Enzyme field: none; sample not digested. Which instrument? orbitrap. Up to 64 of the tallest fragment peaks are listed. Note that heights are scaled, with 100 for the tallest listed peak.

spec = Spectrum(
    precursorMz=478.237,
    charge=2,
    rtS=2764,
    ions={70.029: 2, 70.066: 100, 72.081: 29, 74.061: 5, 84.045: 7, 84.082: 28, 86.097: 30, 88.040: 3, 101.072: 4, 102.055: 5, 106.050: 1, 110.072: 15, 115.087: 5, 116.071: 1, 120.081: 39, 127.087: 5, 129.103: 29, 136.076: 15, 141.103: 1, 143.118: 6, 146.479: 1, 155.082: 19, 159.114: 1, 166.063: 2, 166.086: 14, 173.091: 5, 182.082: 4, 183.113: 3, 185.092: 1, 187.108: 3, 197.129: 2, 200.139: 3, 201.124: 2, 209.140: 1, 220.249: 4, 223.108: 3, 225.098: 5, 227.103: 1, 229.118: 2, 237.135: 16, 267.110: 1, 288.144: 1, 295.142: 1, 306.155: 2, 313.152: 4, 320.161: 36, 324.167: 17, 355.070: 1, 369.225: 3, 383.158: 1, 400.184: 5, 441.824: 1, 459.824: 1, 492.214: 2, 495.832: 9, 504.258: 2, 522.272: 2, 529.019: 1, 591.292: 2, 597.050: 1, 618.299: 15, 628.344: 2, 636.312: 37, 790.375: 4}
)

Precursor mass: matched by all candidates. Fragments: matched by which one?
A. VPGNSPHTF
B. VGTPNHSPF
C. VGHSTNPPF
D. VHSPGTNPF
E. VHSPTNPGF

E; VHSPTNPGF.

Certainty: confident, 99%
Ion assignments: 70.07 = imm(P) | 120.08 = imm(F) | 636.31 = b6 | 320.16 = y3 | 72.08 = imm(V) | 155.08 = int. PG | 324.17 = b3 | 237.14 = b2 | 110.07 = imm(H) | 618.30 = b6-H2O | 166.09 = y1 | 225.10 = int. HS | 74.06 = imm(T) | 400.18 = int. SPTN | 127.09 = int. PG-CO | 313.15 = int. PTN | 223.11 = y2 | 306.16 = b3-H2O | 522.27 = b5 | 504.26 = b5-H2O | 295.14 = int. PTN-H2O | 185.09 = int. SP | 209.14 = a2